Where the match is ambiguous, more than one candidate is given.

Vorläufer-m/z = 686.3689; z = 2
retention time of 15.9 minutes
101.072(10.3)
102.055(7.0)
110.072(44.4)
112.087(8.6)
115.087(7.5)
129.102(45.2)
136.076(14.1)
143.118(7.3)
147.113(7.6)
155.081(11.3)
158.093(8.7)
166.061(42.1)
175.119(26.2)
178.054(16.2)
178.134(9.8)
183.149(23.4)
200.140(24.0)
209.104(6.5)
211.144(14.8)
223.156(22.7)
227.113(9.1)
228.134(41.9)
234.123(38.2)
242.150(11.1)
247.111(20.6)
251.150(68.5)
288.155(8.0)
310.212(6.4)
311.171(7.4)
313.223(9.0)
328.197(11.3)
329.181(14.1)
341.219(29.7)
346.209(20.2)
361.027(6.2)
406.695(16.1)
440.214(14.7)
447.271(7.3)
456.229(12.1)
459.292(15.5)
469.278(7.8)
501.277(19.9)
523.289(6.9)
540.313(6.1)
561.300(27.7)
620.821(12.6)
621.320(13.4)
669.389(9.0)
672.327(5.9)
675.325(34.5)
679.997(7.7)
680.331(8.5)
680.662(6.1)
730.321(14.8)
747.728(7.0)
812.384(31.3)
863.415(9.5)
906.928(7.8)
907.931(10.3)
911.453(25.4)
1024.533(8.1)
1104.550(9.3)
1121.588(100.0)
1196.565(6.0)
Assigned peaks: {"101.072": "imm. Q", "110.072": "imm. H", "112.087": "imm. R-NH3", "158.093": "y1-NH3", "175.119": "y1", "183.149": "PI-CO internal", "211.144": "PI internal", "223.156": "a2", "251.150": "b2", "310.212": "PIV internal", "406.695": "y6++", "447.271": "HPIV internal", "456.229": "y7++", "501.277": "y4", "561.300": "y9++", "620.821": "y10-H2O++", "621.320": "y10-NH3++", "675.325": "y5", "812.384": "y6", "911.453": "y7", "1024.533": "y8", "1121.588": "y9"}
Rank 1: LHPIVHC(+71.04)PTQR (highly likely)
PTMs: propionamide on C7; Chemical formula: C60H98N20O15S; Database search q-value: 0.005; From protein: 60S ribosomal protein L13 (PF3D7_0814000, Q8IAX6); Position in protein: 53-63; Taxon: Plasmodium falciparum; Observed mass: 1370.723 Da; Residues whose order the peaks leave open: L1-H2, P8-Q10

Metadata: Origin (species): Plasmodium falciparum D10. The sample: strain: D10; material: asexual erythrocytic stage parasites (saponin-isolated); genotype: expressing HA-tagged PfNEDD8; treatment: anti-HA immunoprecipitation; medium: RPMI1640-albumax in human erythrocytes; time: asynchronous culture; extract: anti-HA immunoprecipitate, in-gel trypsin digest. Protease: trypsin. Measured on Q Exactive HF (HCD).